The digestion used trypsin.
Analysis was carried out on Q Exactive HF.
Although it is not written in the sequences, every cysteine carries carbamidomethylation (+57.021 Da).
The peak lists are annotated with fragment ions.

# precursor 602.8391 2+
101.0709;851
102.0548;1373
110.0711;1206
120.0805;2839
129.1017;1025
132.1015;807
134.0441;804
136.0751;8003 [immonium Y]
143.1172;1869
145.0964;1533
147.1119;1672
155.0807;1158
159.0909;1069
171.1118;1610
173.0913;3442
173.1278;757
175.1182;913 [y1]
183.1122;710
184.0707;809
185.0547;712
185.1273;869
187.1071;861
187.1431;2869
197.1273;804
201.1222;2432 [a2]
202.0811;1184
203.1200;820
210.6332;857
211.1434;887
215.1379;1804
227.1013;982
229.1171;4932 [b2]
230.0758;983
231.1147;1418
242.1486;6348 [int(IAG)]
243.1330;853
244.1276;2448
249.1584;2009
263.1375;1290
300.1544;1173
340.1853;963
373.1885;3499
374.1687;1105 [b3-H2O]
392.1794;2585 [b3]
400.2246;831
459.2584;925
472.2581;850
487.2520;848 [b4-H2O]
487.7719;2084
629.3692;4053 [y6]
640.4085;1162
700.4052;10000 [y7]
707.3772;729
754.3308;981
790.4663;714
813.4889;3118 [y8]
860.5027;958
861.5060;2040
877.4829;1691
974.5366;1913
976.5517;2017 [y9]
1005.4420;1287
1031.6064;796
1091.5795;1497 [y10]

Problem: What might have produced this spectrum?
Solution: LDYIAGNLGLR - very strong

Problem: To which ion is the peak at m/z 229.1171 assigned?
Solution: The ion b2 gives the peak at m/z 229.1171; it corresponds to the first 2 residues (LD), charge 1+.